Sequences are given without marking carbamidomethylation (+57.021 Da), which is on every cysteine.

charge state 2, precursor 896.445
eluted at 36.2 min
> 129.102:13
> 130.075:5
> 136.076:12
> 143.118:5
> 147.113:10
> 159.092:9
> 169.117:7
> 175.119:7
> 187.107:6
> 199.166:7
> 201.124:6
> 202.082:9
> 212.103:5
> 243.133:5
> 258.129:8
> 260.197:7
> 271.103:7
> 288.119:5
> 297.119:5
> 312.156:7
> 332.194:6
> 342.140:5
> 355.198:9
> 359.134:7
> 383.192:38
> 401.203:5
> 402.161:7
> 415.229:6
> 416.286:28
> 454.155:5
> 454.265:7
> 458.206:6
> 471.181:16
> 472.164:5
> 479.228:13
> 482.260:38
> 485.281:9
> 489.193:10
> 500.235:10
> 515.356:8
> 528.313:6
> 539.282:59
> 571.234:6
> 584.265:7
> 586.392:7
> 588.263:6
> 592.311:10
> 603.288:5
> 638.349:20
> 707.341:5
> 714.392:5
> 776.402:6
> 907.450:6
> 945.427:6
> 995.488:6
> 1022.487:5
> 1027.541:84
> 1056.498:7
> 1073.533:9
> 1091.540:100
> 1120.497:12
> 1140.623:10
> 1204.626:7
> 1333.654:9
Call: VSNSAEIPSSLDIM[Oxidation]GQK (confidence 99%)
Calculated mass: 1790.8720 Da | Matched intensity: 43% | Bonds covered: 10 of 16 | Source protein: Plastid lipid-associated protein/fibrillin conserved domain-containing protein (LOC112292054, A0A2K1JBW0) | Observed mass: 1790.875 Da
Explained peaks:
  129.102 y1-H2O
  147.113 y1
  187.107 b2
  288.119 internal SAE
  332.194 y3
  401.203 internal SAEI
  402.161 internal NSAE
  415.229 y4-CH4SO
  479.228 y4
  500.235 internal PSSLD
  528.313 y5-CH4SO
  571.234 b6-NH3
  588.263 b6
  592.311 y5
  707.341 y6
  907.450 y8
  1027.541 y10-CH4SO
  1073.533 y10-H2O
  1091.540 y10
  1140.623 y11-CH4SO
  1204.626 y11
  1333.654 y12

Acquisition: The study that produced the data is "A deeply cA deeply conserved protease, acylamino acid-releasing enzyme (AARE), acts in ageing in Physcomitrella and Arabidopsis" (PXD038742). Sample conditions: organism: Physcomitrella patens. Cleavage enzyme: trypsin. Data acquired on Q Exactive.